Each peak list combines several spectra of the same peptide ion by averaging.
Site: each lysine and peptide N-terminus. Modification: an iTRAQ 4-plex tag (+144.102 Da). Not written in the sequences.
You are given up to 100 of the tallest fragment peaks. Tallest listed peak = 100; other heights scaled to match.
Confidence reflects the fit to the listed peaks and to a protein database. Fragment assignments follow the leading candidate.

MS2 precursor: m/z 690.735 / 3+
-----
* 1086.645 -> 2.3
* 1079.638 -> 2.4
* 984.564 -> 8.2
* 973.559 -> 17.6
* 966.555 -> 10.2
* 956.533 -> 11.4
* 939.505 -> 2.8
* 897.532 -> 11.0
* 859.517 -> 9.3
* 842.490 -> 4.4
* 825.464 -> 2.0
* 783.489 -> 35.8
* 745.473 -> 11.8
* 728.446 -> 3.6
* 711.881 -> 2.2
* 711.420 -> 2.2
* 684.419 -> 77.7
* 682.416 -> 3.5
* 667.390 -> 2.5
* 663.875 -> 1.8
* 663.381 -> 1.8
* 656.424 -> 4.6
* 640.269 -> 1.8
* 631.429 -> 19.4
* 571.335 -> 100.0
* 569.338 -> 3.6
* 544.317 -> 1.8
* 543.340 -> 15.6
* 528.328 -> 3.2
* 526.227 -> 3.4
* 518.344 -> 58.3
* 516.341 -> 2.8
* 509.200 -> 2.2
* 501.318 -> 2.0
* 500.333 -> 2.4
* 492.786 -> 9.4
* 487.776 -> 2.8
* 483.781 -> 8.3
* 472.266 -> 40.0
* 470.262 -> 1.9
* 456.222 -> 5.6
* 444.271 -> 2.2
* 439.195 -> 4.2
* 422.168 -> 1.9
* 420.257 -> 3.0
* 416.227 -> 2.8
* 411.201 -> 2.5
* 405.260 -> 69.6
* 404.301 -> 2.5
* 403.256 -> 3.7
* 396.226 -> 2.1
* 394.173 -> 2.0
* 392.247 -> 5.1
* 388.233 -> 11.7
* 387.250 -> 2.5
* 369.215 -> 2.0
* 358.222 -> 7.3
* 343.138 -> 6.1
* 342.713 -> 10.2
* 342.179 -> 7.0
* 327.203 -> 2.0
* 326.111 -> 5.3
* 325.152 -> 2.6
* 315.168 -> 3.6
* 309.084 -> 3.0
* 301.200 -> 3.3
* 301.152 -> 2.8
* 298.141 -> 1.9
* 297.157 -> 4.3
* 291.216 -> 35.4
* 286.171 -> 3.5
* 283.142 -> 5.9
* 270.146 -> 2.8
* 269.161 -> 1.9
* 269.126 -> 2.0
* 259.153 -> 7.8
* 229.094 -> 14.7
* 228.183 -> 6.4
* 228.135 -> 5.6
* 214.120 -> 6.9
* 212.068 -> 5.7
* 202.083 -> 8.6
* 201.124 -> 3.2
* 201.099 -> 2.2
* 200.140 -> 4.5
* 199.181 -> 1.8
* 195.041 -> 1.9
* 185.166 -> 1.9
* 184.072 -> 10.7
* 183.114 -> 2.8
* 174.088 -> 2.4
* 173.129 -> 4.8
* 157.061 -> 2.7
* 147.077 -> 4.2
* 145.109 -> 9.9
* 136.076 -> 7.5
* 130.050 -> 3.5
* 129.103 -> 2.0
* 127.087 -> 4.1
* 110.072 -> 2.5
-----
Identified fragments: 291.216 y1; 405.260 y2; 518.344 y3; 631.429 y4; 745.473 y5; 859.517 y6; 973.559 y7; 1086.645 y8; 259.153 b1; 358.222 b2; 472.266 b3; 571.335 b4; 684.419 b5; 783.489 b6; 897.532 b7; 984.564 b8; 387.250 y2-H2O; 388.233 y2-NH3; 500.333 y3-H2O; 501.318 y3-NH3; 728.446 y5-NH3; 842.490 y6-NH3; 956.533 y7-NH3; 667.390 b5-NH3; 966.555 b8-H2O; 1079.638 b9-H2O; 444.271 a3; 543.340 a4; 656.424 a5; 173.129 int SL-CO; 174.088 int NS-CO; 183.114 int SL-H2O; 184.072 int NS-H2O; 200.140 int LN-CO; 201.099 int NN-CO; 201.124 int SL; 202.083 int NS; 214.120 int VN; 228.135 int LN; 229.094 int NN; 283.142 int VNS-H2O; 297.157 int NSL-H2O; 301.152 int VNS; 315.168 int NSL; 327.203 int NVL; 342.179 int LNN; 343.138 int NNN; 456.222 int LNNN; 145.109 tag ion
Interpretation: NVNVLVNSLNNNLINK
Conf.: very high
Calculated monoisotopic mass: 2069.1837 Da; Matched intensity: 80%; Bond coverage: 15 of 15; From protein: Putative histone-lysine N-methyltransferase 1 (SET1, C6KTD2); Position in protein: 6252-6267

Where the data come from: The sample originates from Plasmodium falciparum. Fragmented using HCD.